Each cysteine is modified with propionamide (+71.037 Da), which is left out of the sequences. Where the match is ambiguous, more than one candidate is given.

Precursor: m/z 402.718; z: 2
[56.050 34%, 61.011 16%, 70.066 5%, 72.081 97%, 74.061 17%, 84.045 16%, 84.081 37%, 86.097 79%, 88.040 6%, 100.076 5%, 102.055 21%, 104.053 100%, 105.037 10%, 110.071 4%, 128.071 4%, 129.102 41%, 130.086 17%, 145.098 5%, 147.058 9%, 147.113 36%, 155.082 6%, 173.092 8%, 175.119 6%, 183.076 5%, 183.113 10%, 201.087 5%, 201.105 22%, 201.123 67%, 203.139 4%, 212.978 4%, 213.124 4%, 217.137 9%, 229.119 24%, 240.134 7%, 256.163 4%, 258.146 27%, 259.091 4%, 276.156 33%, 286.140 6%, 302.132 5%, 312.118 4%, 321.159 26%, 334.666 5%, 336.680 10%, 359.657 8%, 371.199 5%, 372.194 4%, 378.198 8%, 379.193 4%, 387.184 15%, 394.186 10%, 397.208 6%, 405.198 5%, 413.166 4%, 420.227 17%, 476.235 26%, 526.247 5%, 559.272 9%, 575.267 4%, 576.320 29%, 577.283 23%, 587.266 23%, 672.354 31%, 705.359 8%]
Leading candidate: VEGVVCK [firm]
Share of listed intensity explained: 43% | Cleavages seen: 6 of 6 | Organism: Bos taurus | Precursor neutral mass: 803.421 Da | Order not fixed by the main ion series: none
Identified fragments: y1 at 147.113, y2 at 321.159, y3 at 420.227, y5 at 576.320, y6 at 705.359, b2 at 229.119, b3 at 286.140, y1-H2O at 129.102, y1-NH3 at 130.086, a2 at 201.123, a3 at 258.146, internal-GVV at 256.163, Imm-V at 72.081, Imm-E-H2O at 84.045, Imm-K-NH3 at 84.081, Imm-E at 102.055

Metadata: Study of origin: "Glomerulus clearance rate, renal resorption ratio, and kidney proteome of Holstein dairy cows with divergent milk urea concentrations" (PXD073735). This one is from Bos taurus. Experimental condition: strain: German Holstein; material: kidney cortex and medulla; medium: total mixed ration, 15% crude protein. Digestion: trypsin. Run on Q Exactive HF.